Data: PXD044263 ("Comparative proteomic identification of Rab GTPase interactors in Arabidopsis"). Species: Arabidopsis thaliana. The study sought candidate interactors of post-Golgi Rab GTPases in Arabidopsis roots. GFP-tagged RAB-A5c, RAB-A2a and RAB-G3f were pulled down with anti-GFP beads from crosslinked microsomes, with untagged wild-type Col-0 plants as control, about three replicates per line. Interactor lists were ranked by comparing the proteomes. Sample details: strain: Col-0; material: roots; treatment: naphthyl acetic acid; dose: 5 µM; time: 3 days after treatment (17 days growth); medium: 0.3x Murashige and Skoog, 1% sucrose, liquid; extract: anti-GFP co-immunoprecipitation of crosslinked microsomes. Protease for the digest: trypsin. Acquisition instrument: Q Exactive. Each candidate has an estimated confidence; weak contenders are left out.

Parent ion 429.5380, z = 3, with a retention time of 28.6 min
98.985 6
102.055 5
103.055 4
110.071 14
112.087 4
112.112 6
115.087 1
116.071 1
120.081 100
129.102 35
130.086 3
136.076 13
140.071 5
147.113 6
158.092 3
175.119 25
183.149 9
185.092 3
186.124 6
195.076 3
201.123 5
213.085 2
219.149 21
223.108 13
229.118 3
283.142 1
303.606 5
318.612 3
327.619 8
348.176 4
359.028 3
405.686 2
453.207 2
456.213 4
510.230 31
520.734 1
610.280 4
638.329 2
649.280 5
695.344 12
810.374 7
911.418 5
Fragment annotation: Imm-F (120.081), y4 (510.230), y1 (175.119), a2 (219.149), Imm-Y (136.076), y6 (695.344), y7 (810.374), int GK (186.124), int VE-CO (201.123), Imm-E (102.055), y8 (911.418), b6 (649.280), y6^2 (348.176), Imm-R-NH3 (112.087), y8^2 (456.213), int VE (229.118), y1-NH3 (158.092), y3 (453.207), y5 (638.329), y7^2 (405.686), y9^2 (520.734)
Peptide candidates:
1) FVETDGKGYDR | almost certain
Formula: C56H83N15O20 | Calculated monoisotopic mass: 1285.5939 Da | Mass error: -1.3 ppm | Explained intensity: 66% | Cleavages seen: 8 of 10 | Precursor neutral mass: 1285.592 Da